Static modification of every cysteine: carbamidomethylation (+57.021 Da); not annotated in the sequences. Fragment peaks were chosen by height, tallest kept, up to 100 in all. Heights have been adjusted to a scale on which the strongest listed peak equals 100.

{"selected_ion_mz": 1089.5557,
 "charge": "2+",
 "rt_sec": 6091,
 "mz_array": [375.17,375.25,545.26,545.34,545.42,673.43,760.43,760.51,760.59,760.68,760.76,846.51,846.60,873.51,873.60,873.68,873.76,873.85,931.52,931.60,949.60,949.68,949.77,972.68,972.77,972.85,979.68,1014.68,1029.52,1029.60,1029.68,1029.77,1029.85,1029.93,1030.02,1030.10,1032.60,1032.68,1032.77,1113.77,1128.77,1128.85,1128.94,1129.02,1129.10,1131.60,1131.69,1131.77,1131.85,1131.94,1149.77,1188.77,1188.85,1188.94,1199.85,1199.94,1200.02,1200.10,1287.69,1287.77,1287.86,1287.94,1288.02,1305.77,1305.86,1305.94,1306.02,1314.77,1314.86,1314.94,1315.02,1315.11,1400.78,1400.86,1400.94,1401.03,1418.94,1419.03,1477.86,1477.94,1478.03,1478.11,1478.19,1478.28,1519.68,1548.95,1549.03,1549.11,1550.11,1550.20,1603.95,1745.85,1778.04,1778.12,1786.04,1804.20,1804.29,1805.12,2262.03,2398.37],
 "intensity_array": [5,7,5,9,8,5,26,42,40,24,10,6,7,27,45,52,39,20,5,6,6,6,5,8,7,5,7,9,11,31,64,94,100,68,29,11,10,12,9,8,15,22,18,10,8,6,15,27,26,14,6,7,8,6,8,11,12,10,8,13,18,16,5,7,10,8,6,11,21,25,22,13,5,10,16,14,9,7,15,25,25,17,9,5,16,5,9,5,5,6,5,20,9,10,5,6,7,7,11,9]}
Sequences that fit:
1. TVSLNDAYDAVGVISQAVNNK, very likely
Modifications: none
Error: +0.2 ppm
Intensity explained: 29%
Cleavages seen: 12 of 20
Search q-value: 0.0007
Order not shown by the fragments: T1-L4, N5-D6, S15-Q16, A17-V18, N19-K21
Assigned peaks: 375.25 -> y3+; 545.34 -> y5+; 760.51 -> y7+; 846.60 -> b8-H2O+; 873.68 -> y8+; 972.68 -> y9+; 979.68 -> b9+; 1029.85 -> y10+; 1032.68 -> b10-H2O+; 1128.85 -> y11+; 1131.77 -> b11-H2O+; 1149.77 -> b11+; 1188.85 -> b12-H2O+; 1200.02 -> y12+; 1287.86 -> b13-H2O+; 1305.86 -> b13+; 1314.94 -> y13+; 1400.94 -> b14-H2O+; 1418.94 -> b14+; 1477.94 -> y14+; 1549.03 -> y15+; 1778.12 -> y17+; 1786.04 -> b18-H2O+; 1804.29 -> b18+; 1805.12 -> b18+ iso1

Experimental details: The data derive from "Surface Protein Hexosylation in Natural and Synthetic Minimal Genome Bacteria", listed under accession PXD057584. Species in the dataset: Mycoplasmoides genitalium G37 and Mycoplasma mycoides subsp. capri str. GM12. Sample details: strain: JCVI-Syn3A; material: membrane-enriched cell fraction; genotype: synthetic minimal genome; medium: SP4 medium with 3 mg/mL maltose; time: stationary phase; extract: trypsin/Lys-C digest, C18 cleanup. Digestion protease: trypsin. Spectra from LTQ Orbitrap Velos Pro. Fragment tolerance: 0.5 m/z.